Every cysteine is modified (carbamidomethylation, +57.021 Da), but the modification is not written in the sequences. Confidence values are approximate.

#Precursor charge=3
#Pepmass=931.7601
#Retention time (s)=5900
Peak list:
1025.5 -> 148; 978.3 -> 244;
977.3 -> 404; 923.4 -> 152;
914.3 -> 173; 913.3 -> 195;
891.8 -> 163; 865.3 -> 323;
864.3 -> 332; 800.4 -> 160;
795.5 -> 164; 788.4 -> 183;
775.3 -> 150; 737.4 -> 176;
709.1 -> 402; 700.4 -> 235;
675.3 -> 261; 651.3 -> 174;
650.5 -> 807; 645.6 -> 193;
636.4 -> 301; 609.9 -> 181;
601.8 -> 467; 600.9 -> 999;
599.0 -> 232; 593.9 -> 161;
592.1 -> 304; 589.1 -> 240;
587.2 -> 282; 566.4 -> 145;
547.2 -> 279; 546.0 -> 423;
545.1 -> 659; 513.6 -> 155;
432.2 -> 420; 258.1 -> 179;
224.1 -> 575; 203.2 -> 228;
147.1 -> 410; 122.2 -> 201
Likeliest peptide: SM(ox)DHFDDIGPSVVMASPGM(ox)IQNGLSR (80%) / SM(ox)DHFDDIGPSVVM(ox)ASPGMIQNGLSR (5%)
The fragments leave the site open.
Source protein: Cleavage and polyadenylation specificity factor subunit 3 (Cpsf3, Q9QXK7) | Position in protein: 313-338 | Organism: Mus musculus
Interpreted peaks, assuming the first: {"y4+": 432.2, "b8+": 977.3, "b13++": 709.1, "b7+": 864.3, "b8+ isotope": 978.3, "y15++": 788.4, "b11++": 609.9, "b10++": 566.4}

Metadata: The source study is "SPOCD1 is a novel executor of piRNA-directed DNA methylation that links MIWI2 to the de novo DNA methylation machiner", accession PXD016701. The sample originates from Mus musculus. Sample conditions: material: foetal testis; time: embryonic day 16.5; genotype: wild type; treatment: benzonase; extract: anti-HA immunoprecipitation. Protein cleavage by trypsin. MS instrument: Orbitrap Fusion Lumos | fragmentation: HCD. Fragment tolerance: 0.5 m/z.